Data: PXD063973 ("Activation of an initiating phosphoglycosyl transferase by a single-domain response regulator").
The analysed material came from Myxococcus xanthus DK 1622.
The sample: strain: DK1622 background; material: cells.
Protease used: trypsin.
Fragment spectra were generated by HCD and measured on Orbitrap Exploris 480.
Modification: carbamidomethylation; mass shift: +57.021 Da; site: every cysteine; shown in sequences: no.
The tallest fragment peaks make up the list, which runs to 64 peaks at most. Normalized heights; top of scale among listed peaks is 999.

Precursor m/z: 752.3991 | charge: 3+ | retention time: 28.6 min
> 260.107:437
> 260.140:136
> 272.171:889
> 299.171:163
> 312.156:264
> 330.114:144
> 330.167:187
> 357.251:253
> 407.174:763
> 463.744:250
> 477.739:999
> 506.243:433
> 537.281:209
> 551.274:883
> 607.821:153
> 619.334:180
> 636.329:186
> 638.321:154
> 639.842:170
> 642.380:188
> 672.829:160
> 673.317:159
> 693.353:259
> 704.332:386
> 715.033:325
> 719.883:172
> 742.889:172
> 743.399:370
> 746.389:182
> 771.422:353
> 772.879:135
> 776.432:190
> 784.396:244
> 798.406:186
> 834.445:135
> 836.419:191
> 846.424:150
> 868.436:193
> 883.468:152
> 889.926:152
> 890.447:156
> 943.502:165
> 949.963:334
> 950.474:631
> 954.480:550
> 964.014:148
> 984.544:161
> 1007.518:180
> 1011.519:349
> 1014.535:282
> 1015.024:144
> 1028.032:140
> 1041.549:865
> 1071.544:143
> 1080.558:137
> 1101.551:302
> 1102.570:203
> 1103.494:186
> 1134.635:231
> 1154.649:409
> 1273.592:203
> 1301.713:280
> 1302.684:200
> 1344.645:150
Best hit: LSEMKDIHFIGNVEGIDIPK
How sure: 0.99
Chemical formula: C101H163N25O31S
Precursor mass error: +3.9 ppm
Explained intensity: 47%
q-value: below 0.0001
Protein match: Phosphate acyltransferase (plsX, Q1D9B1)
Protein positions: 213-232
Protein's organism: Myxococcus xanthus
Observed mass: 2254.175 Da
Peak annotations: 477.739 is b8^2 | 551.274 is b9^2 | 1041.549 is y10 | 954.480 is b8 | 1154.649 is y11 | 704.332 is b6 | 771.422 is y7 | 949.963 is b17^2 | 1101.551 is b9 | 1301.713 is y12 | 312.156 is b3-H2O | 693.353 is b12^2 | 357.251 is y3 | 776.432 is y14^2 | 642.380 is y6 | 330.167 is b3 | 636.329 is b11^2 | 798.406 is b14-H2O^2 | 746.389 is precursor-H2O^3 | 719.883 is y13^2 | 742.889 is b13^2 | 984.544 is y9 | 607.821 is b10^2 | 883.468 is b16-H2O^2 | 1071.544 is y19^2 | 1028.032 is y18^2